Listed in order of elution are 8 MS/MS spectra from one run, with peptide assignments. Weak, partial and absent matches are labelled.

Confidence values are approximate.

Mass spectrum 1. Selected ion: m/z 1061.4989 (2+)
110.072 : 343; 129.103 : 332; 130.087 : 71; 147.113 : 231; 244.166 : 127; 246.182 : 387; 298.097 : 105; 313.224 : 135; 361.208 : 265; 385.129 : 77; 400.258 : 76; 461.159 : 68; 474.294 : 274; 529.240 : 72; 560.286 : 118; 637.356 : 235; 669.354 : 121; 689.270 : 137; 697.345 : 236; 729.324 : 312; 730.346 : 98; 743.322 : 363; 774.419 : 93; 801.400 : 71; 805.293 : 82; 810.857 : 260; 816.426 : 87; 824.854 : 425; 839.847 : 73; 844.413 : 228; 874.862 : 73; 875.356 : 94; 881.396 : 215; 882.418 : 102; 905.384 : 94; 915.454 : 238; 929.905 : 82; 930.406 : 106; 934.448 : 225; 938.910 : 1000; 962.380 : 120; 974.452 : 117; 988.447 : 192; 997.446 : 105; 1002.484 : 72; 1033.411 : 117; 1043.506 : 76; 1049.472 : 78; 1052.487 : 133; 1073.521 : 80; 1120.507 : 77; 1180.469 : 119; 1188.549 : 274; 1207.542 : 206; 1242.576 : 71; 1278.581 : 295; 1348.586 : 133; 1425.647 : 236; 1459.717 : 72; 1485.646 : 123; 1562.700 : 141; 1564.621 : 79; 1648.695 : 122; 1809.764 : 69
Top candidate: KAISC[Carbamidomethyl]HFASADC[Carbamidomethyl]HYIDVK (confident, 99%)
Theoretical neutral mass: 2120.9772 Da
Taxon: Homo sapiens
Interpreted peaks:
ion	m/z
imm. H	110.072
y1-18	129.103
y1-17	130.087
y1	147.113
y2	246.182
internal-C[Carbamidomethyl]H	298.097
b3	313.224
y3	361.208
internal-SC[Carbamidomethyl]H	385.129
b4	400.258
internal-C[Carbamidomethyl]HY	461.159
y4	474.294
internal-HYID	529.240
b5	560.286
y5	637.356
a6	669.354
b6	697.345
b13^2+	743.322
y6	774.419
b14^2+	824.854
b7	844.413
b15^2+	881.396
y15^2+	905.384
b8	915.454
b16-18^2+	929.905
b16-17^2+	930.406
y7	934.448
b16^2+	938.910
b17^2+	988.447
y17^2+	997.446
b9	1002.484
y8	1049.472
precursor-18^2+	1052.487
b10	1073.521
y9	1120.507
b11	1188.549
y10	1207.542
y11	1278.581
b12	1348.586
y12	1425.647
b13	1485.646
y13	1562.700
b14	1648.695
y15	1809.764

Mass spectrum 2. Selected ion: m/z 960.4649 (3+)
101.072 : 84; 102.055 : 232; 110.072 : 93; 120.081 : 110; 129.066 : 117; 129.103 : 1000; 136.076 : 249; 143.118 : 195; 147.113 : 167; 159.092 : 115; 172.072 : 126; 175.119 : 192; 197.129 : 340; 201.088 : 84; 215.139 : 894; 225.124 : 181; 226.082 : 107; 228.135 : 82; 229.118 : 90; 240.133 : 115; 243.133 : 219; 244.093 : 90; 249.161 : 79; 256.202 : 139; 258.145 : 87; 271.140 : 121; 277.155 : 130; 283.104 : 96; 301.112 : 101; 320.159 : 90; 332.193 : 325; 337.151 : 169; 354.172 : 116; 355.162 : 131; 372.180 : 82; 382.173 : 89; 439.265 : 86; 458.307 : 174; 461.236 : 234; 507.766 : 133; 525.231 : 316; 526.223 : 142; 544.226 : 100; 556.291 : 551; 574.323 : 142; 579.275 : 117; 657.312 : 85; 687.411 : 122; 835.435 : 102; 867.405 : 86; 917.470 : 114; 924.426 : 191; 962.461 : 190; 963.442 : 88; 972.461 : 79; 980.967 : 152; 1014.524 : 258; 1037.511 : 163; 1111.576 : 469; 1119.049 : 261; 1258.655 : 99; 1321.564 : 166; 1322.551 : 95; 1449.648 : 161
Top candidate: EIENGVYLINGQVKDEDC[Carbamidomethyl]DLLEGQK at M+1 (likely, 65%) / EIEN[Deamidated]GVYLINGQVKDEDC[Carbamidomethyl]DLLEGQK (unlikely, 25%)
Deamidation and a 13C precursor both add about 1 Da.
Taxon: Homo sapiens
Interpreted peaks (best match):
ion	m/z
imm. Q	101.072
a1	102.055
y1-18	129.103
imm. Y	136.076
y1	147.113
internal-NG	172.072
a2	215.139
b2-18	225.124
internal-EN-18	226.082
internal-IN	228.135
internal-DL	229.118
b2	243.133
internal-EN	244.093
internal-YL-28	249.161
y2-17	258.145
internal-NGV	271.140
internal-YL	277.155
internal-ENG-18	283.104
internal-ENG	301.112
internal-GVY	320.159
y3	332.193
b3-18	354.172
b3	372.180
y4	461.236
b5-18	525.231
y5	574.323
y6	687.411
y15^2+	867.405
y16^2+	924.426
y8	962.461
y17-17^2+	972.461
y17^2+	980.967
b9-17	1014.524
y18^2+	1037.511
y19^2+	1119.049
y11	1321.564
y12	1449.648

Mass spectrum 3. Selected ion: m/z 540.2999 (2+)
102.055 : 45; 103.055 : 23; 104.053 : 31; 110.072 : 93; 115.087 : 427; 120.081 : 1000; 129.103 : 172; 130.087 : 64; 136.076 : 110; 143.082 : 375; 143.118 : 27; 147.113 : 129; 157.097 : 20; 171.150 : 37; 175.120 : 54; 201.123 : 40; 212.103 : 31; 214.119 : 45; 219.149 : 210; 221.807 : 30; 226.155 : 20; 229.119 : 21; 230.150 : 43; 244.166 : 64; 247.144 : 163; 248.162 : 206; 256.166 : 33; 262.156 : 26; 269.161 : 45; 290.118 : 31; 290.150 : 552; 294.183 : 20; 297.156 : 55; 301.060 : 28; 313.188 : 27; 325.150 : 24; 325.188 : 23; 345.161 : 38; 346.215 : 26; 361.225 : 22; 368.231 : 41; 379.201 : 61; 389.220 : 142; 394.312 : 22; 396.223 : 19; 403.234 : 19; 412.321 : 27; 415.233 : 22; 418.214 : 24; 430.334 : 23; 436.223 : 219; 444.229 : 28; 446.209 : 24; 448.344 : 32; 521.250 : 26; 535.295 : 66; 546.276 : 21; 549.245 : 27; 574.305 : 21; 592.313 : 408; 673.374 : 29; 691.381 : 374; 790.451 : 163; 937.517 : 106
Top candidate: [Carbamyl]-VFVVGVGMTK (confident, 99%)
Theoretical neutral mass: 1078.5845 Da
Taxon: Homo sapiens
Interpreted peaks:
ion	m/z
imm. M	104.053
a1	115.087
imm. F	120.081
y1-18	129.103
y1-17	130.087
b1	143.082
y1	147.113
internal-VG	157.097
internal-GVG	214.119
internal-FV-28	219.149
y2-18	230.150
internal-FV	247.144
y2	248.162
internal-VVG	256.166
a2	262.156
internal-GMT	290.118
b2	290.150
internal-VGVG	313.188
internal-GVGM	345.161
internal-FVV	346.215
a3	361.225
y3	379.201
b3	389.220
internal-FVVG	403.234
y4-18	418.214
y4	436.223
y5	535.295
y6-18	574.305
y6	592.313
y7-18	673.374
y7	691.381
y8	790.451
y9	937.517

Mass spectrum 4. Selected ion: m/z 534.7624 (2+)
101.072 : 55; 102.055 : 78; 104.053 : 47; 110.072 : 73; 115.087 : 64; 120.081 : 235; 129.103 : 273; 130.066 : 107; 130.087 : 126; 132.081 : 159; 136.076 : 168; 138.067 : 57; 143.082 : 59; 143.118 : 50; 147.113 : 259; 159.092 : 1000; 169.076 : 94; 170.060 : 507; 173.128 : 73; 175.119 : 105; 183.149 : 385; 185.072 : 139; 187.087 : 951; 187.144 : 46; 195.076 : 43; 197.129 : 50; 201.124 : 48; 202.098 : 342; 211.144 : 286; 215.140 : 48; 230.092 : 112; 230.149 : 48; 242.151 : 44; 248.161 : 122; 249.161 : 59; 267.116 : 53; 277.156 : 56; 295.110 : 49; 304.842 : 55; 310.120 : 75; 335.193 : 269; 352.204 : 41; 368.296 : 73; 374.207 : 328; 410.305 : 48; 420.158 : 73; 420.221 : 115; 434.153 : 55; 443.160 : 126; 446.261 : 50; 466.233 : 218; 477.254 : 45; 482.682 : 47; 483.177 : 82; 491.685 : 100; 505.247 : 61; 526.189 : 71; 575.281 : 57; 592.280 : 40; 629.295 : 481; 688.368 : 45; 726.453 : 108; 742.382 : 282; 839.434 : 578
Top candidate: [Carbamyl]-WPLYMSTK (confident, 99%)
Theoretical neutral mass: 1067.5110 Da
Taxon: Homo sapiens
Interpreted peaks:
ion	m/z
imm. M	104.053
y1-18	129.103
y1-17	130.087
imm. Y	136.076
y1	147.113
imm. W	159.092
internal-PL-28	183.149
a1	202.098
internal-PL	211.144
b1	230.092
y2-18	230.149
y2	248.161
internal-LY-28	249.161
internal-YM-28	267.116
internal-LY	277.156
internal-YM	295.110
y3	335.193
internal-PLY	374.207
y7^2+	420.221
y4	466.233
internal-PLYM	505.247
internal-PLYMS	592.280
y5	629.295
y6	742.382
y7	839.434

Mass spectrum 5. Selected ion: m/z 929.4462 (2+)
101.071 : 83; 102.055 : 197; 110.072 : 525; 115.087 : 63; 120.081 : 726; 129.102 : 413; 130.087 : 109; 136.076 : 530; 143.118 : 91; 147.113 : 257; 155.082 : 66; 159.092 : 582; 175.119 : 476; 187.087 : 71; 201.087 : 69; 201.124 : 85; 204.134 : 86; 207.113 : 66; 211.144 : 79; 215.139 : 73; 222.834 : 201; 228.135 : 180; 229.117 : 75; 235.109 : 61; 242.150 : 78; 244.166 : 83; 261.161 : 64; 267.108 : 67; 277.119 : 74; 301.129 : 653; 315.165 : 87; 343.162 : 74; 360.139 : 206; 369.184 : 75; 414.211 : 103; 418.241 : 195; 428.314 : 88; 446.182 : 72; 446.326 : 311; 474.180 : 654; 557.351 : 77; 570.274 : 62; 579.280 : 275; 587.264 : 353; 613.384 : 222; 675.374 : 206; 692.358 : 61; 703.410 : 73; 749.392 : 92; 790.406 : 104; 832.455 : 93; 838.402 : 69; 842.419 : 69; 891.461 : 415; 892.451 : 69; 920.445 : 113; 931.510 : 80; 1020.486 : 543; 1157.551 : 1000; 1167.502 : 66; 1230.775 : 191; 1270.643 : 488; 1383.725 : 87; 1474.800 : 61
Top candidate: [Carbamyl]-MWNLLHETDSAVATAR (confident, 99%)
Theoretical neutral mass: 1856.8839 Da
Taxon: Homo sapiens
Interpreted peaks:
ion	m/z
imm. E	102.055
imm. H	110.072
imm. W	159.092
y1	175.119
internal-NL	228.135
internal-AVA	242.150
internal-HE	267.108
internal-WN	301.129
internal-WNL	414.211
y4	418.241
y11-18^2+	570.274
y11^2+	579.280
y7	675.374
y13^2+	692.358
y14^2+	749.392
y8	790.406
b6	838.402
y15^2+	842.419
y9	891.461
precursor-18^2+	920.445
y10	1020.486
y11	1157.551
y12	1270.643
y13	1383.725

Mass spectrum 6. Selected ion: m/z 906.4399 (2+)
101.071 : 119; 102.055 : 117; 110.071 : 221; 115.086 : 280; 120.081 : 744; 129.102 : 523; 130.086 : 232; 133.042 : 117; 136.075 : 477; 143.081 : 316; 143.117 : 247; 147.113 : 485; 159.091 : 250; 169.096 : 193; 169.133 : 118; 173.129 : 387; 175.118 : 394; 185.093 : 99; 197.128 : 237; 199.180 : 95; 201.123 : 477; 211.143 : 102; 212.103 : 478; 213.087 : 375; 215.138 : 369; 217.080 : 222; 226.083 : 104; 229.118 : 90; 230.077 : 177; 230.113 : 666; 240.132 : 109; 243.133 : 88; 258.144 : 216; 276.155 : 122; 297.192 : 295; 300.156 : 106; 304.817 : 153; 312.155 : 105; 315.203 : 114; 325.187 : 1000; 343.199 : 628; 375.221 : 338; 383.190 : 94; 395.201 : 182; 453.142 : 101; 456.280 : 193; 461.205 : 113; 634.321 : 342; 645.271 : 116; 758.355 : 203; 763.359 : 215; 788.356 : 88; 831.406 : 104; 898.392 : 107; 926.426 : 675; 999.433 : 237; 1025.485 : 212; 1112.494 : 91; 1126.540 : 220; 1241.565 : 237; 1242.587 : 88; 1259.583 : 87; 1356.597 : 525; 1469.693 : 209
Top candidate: [Carbamyl]-VSLLDDTVYEC[Carbamidomethyl]VVEK (confident, 99%)
Theoretical neutral mass: 1810.8659 Da
Taxon: Homo sapiens
Interpreted peaks:
ion	m/z
imm. E	102.055
a1	115.086
y1-18	129.102
y1-17	130.086
imm. C(cam)	133.042
imm. Y	136.075
b1	143.081
y1	147.113
internal-SL-28	173.129
internal-SL	201.123
b2-18	212.103
internal-DT	217.080
internal-LD	229.118
b2	230.113
y2-18	258.144
y2	276.155
a3	315.203
b3-18	325.187
b3	343.199
y3	375.221
internal-YEC[Carbamidomethyl]	453.142
b4	456.280
y5	634.321
y6	763.359
y7	926.426
y8	1025.485
y9	1126.540
y10	1241.565
y11	1356.597
y12	1469.693

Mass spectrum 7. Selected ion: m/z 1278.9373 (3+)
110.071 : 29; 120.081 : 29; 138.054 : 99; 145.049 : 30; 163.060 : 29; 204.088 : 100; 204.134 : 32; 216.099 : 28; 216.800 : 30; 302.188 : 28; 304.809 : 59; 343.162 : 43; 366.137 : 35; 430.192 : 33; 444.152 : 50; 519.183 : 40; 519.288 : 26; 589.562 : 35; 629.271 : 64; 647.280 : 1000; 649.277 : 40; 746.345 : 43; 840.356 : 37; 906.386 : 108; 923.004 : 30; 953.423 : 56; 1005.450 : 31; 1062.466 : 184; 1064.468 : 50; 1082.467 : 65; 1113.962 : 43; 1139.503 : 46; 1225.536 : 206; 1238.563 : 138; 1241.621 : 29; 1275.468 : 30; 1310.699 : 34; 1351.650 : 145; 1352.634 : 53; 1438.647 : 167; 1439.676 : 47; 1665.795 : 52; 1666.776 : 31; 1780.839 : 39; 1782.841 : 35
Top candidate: GENVSTHEVEGVLSQVDFLQQ[Deamidated]VNVYGVC[Carbamidomethyl]VPGC[Carbamidomethyl]EGK (possible, 55%) / GENVSTHEVEGVLSQVDFLQ[Deamidated]QVNVYGVC[Carbamidomethyl]VPGC[Carbamidomethyl]EGK (unlikely, 15%) / GENVSTHEVEGVLSQVDFLQQVNVYGVC[Carbamidomethyl]VPGC[Carbamidomethyl]EGK at M+1 (unlikely, 5%) / GENVSTHEVEGVLSQ[Deamidated]VDFLQQVNVYGVC[Carbamidomethyl]VPGC[Carbamidomethyl]EGK (unlikely, 5%)
Taxon: Homo sapiens
Interpreted peaks (best match):
ion	m/z
imm. H	110.071
imm. F	120.081
y2	204.134
internal-SQ	216.099
internal-ENV	343.162
internal-ENVS	430.192
internal-PGC[Carbamidomethyl]E	444.152
y6-18	629.271
y6	647.280
y7	746.345
y8	906.386
b9	953.423
y9	1005.450
y10	1062.466
b10-18	1064.468
b10	1082.467
b11	1139.503
y11	1225.536
b12	1238.563
b13	1351.650
y13	1438.647
b16	1665.795
y15	1666.776
b17	1780.839

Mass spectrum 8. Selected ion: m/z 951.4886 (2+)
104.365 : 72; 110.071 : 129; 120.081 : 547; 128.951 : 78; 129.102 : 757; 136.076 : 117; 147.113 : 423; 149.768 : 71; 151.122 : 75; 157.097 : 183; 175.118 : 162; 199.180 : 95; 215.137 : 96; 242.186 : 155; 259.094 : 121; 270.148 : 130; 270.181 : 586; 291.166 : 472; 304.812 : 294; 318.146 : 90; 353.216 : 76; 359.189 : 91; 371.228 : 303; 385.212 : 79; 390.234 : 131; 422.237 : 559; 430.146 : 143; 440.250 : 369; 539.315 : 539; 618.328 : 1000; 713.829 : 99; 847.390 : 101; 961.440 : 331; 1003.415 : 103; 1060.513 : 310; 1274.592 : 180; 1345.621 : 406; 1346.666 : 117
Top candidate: [Carbamyl]-LITSVADVVNNDPMVGSK (confident, 99%)
Theoretical neutral mass: 1900.9564 Da
Taxon: Homo sapiens
Interpreted peaks:
ion	m/z
a1	129.102
y1	147.113
b1	157.097
internal-IT	215.137
a2	242.186
b2	270.181
y3	291.166
b3-18	353.216
internal-TSVA	359.189
b3	371.228
y4	390.234
b4-18	440.250
b5-18	539.315
y6	618.328
y8	847.390
y9	961.440
y10	1060.513
y12	1274.592

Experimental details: Organism of origin: Homo sapiens. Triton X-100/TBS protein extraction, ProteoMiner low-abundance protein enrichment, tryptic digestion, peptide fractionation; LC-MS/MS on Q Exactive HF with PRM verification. Sample details: material: liver tissue; method: LC-MS/MS, Q Exactive HF. Protein digestion was performed with trypsin. The technique used to fragment the peptides was HCD.